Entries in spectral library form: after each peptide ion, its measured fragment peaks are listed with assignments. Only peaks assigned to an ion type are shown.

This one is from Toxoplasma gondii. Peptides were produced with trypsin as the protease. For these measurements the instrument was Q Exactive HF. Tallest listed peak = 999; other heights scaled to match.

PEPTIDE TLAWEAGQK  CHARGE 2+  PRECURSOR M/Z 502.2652
Peak: 74.0608 / 37 a1;
Peak: 84.0449 / 37 imm E-H2O;
Peak: 84.0815 / 58 imm K-NH3;
Peak: 86.0969 / 210 imm L/I;
Peak: 101.0712 / 82 imm Q;
Peak: 129.1026 / 80 y1-H2O;
Peak: 130.0859 / 30 y1-NH3;
Peak: 147.1131 / 60 y1;
Peak: 157.1333 / 20 internal LA-CO;
Peak: 159.0917 / 39 imm W;
Peak: 185.1283 / 25 internal LA;
Peak: 187.1441 / 999 a2;
Peak: 197.1286 / 17 b2-H2O;
Peak: 215.1391 / 296 b2;
Peak: 230.1294 / 19 internal AW-CO;
Peak: 257.1261 / 18 internal AGQ;
Peak: 258.1225 / 39 internal AW;
Peak: 258.1488 / 19 y2-NH3;
Peak: 268.1668 / 20 b3-H2O;
Peak: 275.1707 / 18 y2;
Peak: 286.1771 / 36 b3;
Peak: 316.1299 / 19 internal WE;
Peak: 332.1925 / 74 y3;
Peak: 387.1649 / 39 internal AWE;
Peak: 403.2298 / 136 y4;
Peak: 458.2053 / 25 internal AWEA;
Peak: 514.2582 / 18 y5-H2O;
Peak: 532.2708 / 155 y5;
Peak: 718.3525 / 177 y6;
Peak: 789.3893 / 396 y7;
Peak: 902.4789 / 21 y8
Confidence: confident, 99%

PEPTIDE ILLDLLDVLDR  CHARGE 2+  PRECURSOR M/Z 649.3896
Peak: 199.1804 / 999 a2;
Peak: 227.1760 / 739 b2;
Peak: 502.2982 / 371 y4;
Peak: 617.3176 / 399 y5;
Peak: 730.4128 / 292 y6;
Peak: 843.4838 / 484 y7;
Peak: 958.5135 / 481 y8;
Peak: 1071.5994 / 771 y9
Confidence: confident, 99%

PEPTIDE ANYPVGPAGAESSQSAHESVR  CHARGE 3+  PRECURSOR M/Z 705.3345
Peak: 169.0599 / 184 b2-NH3;
Peak: 175.1185 / 78 y1;
Peak: 186.0865 / 568 b2;
Peak: 254.1492 / 126 internal PVG;
Peak: 349.1478 / 150 b3;
Peak: 361.2170 / 150 y3;
Peak: 490.2624 / 190 y4;
Peak: 589.2836 / 147 y18+++;
Peak: 627.3160 / 214 y5;
Peak: 644.2961 / 111 y12++;
Peak: 672.8107 / 96 y13++;
Peak: 673.3094 / 135 y13++ M+1;
Peak: 698.3521 / 138 y6;
Peak: 756.8585 / 394 y15++;
Peak: 785.3658 / 999 y16++;
Peak: 834.8986 / 215 y17++;
Peak: 883.4261 / 434 y18++;
Peak: 913.4487 / 108 y8;
Peak: 1000.4688 / 205 y9;
Peak: 1087.4969 / 307 y10;
Peak: 1216.5422 / 217 y11;
Peak: 1344.5977 / 144 y13
Confidence: confident, 99%